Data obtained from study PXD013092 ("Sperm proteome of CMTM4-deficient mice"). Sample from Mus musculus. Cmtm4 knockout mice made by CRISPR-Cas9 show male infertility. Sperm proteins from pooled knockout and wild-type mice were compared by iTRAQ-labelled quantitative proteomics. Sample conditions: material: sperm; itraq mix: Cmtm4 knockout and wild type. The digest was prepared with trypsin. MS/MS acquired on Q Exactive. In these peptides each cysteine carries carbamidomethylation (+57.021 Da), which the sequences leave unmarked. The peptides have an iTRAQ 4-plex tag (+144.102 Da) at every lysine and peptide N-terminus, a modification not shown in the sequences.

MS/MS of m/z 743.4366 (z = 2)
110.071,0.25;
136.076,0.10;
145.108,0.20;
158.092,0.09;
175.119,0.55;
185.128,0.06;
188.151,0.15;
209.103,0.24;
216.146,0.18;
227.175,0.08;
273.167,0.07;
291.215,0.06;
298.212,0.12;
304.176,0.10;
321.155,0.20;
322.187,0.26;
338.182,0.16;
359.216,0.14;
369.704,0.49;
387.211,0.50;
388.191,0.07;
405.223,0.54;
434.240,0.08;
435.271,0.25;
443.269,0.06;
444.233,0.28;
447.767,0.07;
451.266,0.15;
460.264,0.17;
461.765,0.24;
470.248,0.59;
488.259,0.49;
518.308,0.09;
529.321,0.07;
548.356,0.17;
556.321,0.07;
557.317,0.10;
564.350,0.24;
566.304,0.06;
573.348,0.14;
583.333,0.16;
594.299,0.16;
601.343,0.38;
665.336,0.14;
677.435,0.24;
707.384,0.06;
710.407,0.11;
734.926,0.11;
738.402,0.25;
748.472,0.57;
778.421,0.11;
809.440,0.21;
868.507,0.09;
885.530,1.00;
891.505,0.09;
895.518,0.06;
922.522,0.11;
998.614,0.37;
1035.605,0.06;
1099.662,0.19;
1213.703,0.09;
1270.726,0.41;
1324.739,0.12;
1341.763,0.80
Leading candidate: AGNTIHAILLYR
Match confidence: almost certain
Modified residues: only the fixed ones; Theoretical neutral mass: 1484.8585 Da; Share of listed intensity explained: 81%; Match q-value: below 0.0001; Protein match: Carnitine O-palmitoyltransferase 1, liver isoform (Cpt1a, P97742); Residues: 272-283
Assignments:
imm(H): 110.071
imm(Y): 136.076
cleaved tag: 145.108
y1-NH3: 158.092
y1: 175.119
int. AI: 185.128
a1: 188.151
int. HA: 209.103
b1: 216.146
int. IL: 227.175
b2: 273.167
int. AIL: 298.212
y2-NH3: 321.155
int. IHA: 322.187
y2: 338.182
a3: 359.216
b6 2+: 369.704
b3: 387.211
b7 2+: 405.223
y3-NH3: 434.240
int. IHAI: 435.271
y7 2+: 443.269
y3: 451.266
a4: 460.264
b8 2+: 461.765
b4-H2O: 470.248
b4: 488.259
b9 2+: 518.308
y4: 564.350
a5: 573.348
b5-H2O: 583.333
b5: 601.343
y5: 677.435
a6: 710.407
precursor-NH3 2+: 734.926
b6: 738.402
y6: 748.472
b7: 809.440
y7-NH3: 868.507
y7: 885.530
b8: 922.522
y8: 998.614
b9: 1035.605
y9: 1099.662
y10: 1213.703
y11: 1270.726